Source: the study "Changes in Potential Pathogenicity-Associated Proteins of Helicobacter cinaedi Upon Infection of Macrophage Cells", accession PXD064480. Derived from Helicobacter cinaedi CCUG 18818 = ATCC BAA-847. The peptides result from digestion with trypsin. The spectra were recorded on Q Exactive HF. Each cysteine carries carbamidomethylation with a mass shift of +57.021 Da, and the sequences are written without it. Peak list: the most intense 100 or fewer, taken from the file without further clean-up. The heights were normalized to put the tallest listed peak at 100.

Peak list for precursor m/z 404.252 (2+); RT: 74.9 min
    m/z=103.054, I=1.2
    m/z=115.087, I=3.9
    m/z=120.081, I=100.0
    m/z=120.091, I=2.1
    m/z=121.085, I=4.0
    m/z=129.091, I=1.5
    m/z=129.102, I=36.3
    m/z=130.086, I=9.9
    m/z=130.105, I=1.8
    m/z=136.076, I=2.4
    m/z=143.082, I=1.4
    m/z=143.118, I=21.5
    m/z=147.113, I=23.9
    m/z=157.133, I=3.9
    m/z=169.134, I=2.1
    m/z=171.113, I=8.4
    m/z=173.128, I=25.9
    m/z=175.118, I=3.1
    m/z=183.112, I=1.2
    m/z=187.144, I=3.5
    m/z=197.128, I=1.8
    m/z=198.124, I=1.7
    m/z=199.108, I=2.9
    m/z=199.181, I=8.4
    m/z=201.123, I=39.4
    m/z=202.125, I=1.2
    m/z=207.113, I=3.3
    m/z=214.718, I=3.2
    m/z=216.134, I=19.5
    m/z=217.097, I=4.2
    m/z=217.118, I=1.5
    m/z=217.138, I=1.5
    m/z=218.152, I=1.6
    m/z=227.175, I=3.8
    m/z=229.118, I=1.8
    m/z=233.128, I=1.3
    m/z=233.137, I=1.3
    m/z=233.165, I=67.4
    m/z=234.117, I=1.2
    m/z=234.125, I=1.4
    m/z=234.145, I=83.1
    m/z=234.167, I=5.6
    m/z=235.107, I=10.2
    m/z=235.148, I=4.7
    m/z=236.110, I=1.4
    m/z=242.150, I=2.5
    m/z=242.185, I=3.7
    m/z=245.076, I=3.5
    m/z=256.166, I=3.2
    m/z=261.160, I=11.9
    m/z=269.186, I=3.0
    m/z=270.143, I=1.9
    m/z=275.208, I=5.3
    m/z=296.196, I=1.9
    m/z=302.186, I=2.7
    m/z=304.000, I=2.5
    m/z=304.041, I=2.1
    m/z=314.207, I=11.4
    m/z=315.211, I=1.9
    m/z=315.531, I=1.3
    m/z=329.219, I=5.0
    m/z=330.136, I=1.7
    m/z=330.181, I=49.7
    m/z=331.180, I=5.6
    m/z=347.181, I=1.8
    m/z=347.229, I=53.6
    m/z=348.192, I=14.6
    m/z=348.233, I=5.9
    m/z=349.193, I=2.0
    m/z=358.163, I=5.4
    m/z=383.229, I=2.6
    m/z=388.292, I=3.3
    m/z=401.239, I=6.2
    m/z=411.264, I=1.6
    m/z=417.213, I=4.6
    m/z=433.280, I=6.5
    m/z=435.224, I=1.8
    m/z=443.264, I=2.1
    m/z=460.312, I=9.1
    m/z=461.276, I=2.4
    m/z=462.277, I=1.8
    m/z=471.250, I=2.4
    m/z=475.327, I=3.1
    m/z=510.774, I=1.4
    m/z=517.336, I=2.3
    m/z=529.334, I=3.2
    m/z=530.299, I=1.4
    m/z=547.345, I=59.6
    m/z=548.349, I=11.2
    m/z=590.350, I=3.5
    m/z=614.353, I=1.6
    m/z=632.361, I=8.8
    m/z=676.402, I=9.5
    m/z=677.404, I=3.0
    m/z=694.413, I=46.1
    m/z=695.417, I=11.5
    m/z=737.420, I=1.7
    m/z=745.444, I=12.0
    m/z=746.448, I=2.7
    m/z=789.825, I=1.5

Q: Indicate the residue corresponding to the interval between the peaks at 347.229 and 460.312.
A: gap=113.083; residue=leucine or isoleucine (L/I); residue mass=113.084

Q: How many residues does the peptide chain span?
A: 7 residues long.

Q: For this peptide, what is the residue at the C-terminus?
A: Residue: lysine (K).

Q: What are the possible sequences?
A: IFSIISK
Certainty: 0.99

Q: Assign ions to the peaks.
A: 120.081 is imm F | 121.085 is imm F isotope | 129.102 is y1-H2O | 130.086 is y1-NH3 | 130.105 is y1-H2O isotope | 147.113 is y1 | 173.128 is int(SI-CO) | 183.112 is int(SI-H2O) | 199.181 is int(II-CO) | 201.123 is int(SI) | 202.125 is int(SI) isotope | 207.113 is int(FS-CO) | 216.134 is y2-H2O | 217.097 is int(FS-H2O) | 217.118 is y2-NH3 | 217.138 is y2-H2O isotope | 227.175 is int(II) | 233.165 is a2 | 234.145 is y2 | 235.107 is int(FS) | 235.148 is y2 isotope | 236.110 is int(FS) isotope | 261.160 is b2 | 296.196 is int(SII-H2O) | 314.207 is int(SII) | 315.211 is int(SII) isotope | 329.219 is y3-H2O | 330.181 is b3-H2O | 347.229 is y3 | 348.192 is b3 | 348.233 is y3 isotope | 349.193 is b3 isotope | 401.239 is int(SIIS) | 433.280 is a4 | 443.264 is b4-H2O | 460.312 is y4 | 461.276 is b4 | 529.334 is y5-H2O | 547.345 is y5 | 548.349 is y5 isotope | 676.402 is y6-H2O | 677.404 is y6-H2O isotope | 694.413 is y6 | 695.417 is y6 isotope

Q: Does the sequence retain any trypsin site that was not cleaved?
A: The peptide contains none.

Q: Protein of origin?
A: Copper resistance protein CopD (HCBAA847_1281, A0AAI8MMT9), residues 45 to 51 (not unique: other genes encoding it, 1).

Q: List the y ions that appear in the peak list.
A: y1, y2, y3, y4, y5 and y6.

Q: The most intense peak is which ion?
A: The ion observed at m/z 120.081 is imm F. It represents the immonium ion of phenylalanine.